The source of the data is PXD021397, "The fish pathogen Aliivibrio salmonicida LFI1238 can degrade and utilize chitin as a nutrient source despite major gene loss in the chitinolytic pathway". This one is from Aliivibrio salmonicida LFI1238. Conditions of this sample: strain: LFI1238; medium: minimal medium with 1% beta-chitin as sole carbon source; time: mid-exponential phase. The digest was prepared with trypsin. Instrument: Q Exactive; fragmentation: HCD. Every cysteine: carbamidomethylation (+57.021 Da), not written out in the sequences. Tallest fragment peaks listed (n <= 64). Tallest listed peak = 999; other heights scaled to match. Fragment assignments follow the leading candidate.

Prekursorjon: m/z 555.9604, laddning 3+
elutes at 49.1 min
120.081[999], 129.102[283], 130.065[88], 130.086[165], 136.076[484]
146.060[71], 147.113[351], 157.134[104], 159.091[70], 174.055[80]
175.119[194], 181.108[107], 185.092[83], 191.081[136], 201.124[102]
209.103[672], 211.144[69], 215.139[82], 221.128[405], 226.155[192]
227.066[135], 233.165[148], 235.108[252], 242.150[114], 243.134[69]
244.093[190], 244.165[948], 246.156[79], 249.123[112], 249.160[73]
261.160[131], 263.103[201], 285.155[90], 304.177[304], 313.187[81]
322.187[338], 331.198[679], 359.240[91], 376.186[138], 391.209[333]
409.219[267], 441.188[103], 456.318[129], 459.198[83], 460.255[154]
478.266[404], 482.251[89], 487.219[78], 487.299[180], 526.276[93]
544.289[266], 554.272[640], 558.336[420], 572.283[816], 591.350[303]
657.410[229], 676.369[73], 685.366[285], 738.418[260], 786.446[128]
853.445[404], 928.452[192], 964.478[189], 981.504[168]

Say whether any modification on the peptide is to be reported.
No, none.

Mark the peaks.
120.081 → imm. F
129.102 → y1-H2O+
130.086 → y1-NH3+
136.076 → imm. Y
147.113 → y1+
181.108 → a2+
185.092 → int(SP)
201.124 → int(LS)
209.103 → b2+
226.155 → y2-H2O+
233.165 → int(FL-CO)
235.108 → int(FS)
242.150 → int(LQ)
244.093 → int(QD)
244.165 → y2+
261.160 → int(FL)
263.103 → int(DF)
304.177 → b3-H2O+
313.187 → y3-H2O+
322.187 → b3+
331.198 → y3+
376.186 → int(DFL)
391.209 → b4-H2O+
409.219 → b4+
460.255 → y4-H2O+
478.266 → y4+
482.251 → y8-H2O++
544.289 → a5+
554.272 → b5-H2O+
572.283 → b5+
591.350 → y5+
685.366 → b6+
738.418 → y6+
853.445 → y7+
928.452 → b8+
964.478 → y8-NH3+
981.504 → y8+

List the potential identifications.
#1 HALSYLQDFLFSPK (very strong)